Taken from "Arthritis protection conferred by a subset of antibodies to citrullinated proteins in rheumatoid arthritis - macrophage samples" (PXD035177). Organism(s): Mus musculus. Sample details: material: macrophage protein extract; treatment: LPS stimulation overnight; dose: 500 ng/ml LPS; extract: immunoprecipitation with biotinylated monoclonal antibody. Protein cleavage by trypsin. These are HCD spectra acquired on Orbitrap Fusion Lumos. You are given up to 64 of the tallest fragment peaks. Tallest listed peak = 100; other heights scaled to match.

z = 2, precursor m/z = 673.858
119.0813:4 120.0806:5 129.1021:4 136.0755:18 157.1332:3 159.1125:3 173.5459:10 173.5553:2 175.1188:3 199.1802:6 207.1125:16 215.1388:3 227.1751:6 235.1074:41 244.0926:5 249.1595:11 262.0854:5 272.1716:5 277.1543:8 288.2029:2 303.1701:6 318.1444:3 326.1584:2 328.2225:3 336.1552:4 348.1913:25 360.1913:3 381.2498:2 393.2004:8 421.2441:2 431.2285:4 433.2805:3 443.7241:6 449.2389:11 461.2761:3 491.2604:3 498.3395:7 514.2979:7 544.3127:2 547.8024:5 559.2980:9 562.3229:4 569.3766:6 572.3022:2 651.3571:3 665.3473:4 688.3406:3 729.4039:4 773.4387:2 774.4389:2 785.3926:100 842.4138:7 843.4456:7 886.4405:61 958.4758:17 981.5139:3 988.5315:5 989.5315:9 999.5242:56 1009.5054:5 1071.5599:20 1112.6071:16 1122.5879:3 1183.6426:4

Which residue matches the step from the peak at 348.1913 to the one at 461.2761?
The distance between the peaks is 113.0848, which fits the residue mass of leucine or isoleucine (L/I), 113.0841.

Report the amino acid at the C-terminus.
Residue: arginine (R).

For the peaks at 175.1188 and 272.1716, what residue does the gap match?
Peak-to-peak difference 97.0528; matches proline (P), residue mass 97.0528.

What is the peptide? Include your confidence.
YAILTPETWPR 99%

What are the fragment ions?
mz,ion
136.0755,imm(Y)
175.1188,y1
199.1802,int(IL-CO)
207.1125,a2
215.1388,int(LT)
227.1751,int(IL)
235.1074,b2
272.1716,y2
328.2225,int(ILT)
348.1913,b3
393.2004,y6(2+)
433.2805,a4
443.7241,y7(2+)
461.2761,b4
491.2604,y8-H2O(2+)
544.3127,b5-H2O
547.8024,y9-H2O(2+)
559.2980,y4
562.3229,b5
665.3473,precursor-NH3(2+)
688.3406,y5
785.3926,y6
886.4405,y7
981.5139,y8-H2O
999.5242,y8
1112.6071,y9
1183.6426,y10
Likely interfering peptide: YLLDNC(cam)APLLR (2+), giving b2 277.1543, y2 288.2029, y4 498.3395, y5 569.3766, y6 729.4039, y7 843.4456, y8 958.4758, y9 1071.5599